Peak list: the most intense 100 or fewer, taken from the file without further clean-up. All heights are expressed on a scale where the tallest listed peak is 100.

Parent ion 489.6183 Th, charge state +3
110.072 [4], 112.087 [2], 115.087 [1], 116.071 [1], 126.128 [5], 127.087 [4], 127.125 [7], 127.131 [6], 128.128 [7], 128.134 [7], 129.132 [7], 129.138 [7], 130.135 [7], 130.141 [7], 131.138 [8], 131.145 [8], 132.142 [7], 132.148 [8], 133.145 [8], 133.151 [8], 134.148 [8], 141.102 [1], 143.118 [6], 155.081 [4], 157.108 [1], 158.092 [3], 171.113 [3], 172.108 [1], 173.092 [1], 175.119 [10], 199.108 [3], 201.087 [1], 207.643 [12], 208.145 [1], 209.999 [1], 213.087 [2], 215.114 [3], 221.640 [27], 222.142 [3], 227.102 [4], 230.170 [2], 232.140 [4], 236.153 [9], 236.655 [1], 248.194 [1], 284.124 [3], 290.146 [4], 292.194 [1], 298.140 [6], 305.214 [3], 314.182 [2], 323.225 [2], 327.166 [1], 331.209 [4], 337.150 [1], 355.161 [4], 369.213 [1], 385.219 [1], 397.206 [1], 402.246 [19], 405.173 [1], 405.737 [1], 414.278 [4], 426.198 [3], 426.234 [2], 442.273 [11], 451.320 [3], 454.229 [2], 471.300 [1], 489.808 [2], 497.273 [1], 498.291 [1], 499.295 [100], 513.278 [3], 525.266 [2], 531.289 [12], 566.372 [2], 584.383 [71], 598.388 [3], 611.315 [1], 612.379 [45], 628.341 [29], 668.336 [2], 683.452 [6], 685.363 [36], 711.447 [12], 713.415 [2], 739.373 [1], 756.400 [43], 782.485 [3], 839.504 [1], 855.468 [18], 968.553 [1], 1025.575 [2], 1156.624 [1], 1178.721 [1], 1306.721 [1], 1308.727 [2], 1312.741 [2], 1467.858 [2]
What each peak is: 175.119 is y1; 232.140 is y2; 331.209 is y3; 402.246 is y4; 531.289 is y5; 628.341 is y6; 685.363 is y7; 756.400 is y8; 855.468 is y9; 968.553 is y10; 1025.575 is y11; 442.273 is b1; 221.640 is b1^2+; 499.295 is b2; 612.379 is b3; 711.447 is b4; 782.485 is b5; 839.504 is b6; 157.108 is y1-18; 158.092 is y1-17; 215.114 is y2-17; 314.182 is y3-17; 385.219 is y4-17; 611.315 is y6-17; 668.336 is y7-17; 739.373 is y8-17; 414.278 is a1; 471.300 is a2; 584.383 is a3; 683.452 is a4; 127.087 is internal-GP-28; 143.118 is internal-GI-28; 155.081 is internal-GP; 171.113 is internal-GI; 173.092 is internal-EA-28; 199.108 is internal-PE-28; 201.087 is internal-EA; 227.102 is internal-PE; 284.124 is internal-GPE; 298.140 is internal-PEA; 355.161 is internal-AGPE; 397.206 is internal-PEAV; 454.229 is internal-PEAVG; 110.072 is Imm-H; 112.087 is Imm-R-17; 305.214 is intact tag; 126.128 is tag reporter; 127.125 is tag reporter; 127.131 is tag reporter; 128.128 is tag reporter; 128.134 is tag reporter; 129.132 is tag reporter; 129.138 is tag reporter; 130.135 is tag reporter; 130.141 is tag reporter; 131.138 is tag reporter; 131.145 is tag reporter; 132.142 is tag reporter; 132.148 is tag reporter; 133.145 is tag reporter; 133.151 is tag reporter; 134.148 is tag reporter; 222.142 is b1^2+ 13C
Call: (+304.21)-HGIVAGPEAVGR (very strong)
Modified residues: a TMTpro tag on the N-terminus
Precursor mass error: +0.3 ppm
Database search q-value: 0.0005
Protein's organism: Python bivittatus
Precursor neutral mass: 1465.833 Da

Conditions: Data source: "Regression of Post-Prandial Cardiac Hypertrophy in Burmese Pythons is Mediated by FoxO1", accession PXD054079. Sample species: Python bivittatus. Conditions of this sample: material: heart ventricle tissue; mixed: pooled feeding timepoints (TMT multiplex). The digestion used trypsin. Acquisition instrument: Q Exactive HF-X. The software merged each recognised isotope cluster into one peak at charge 1.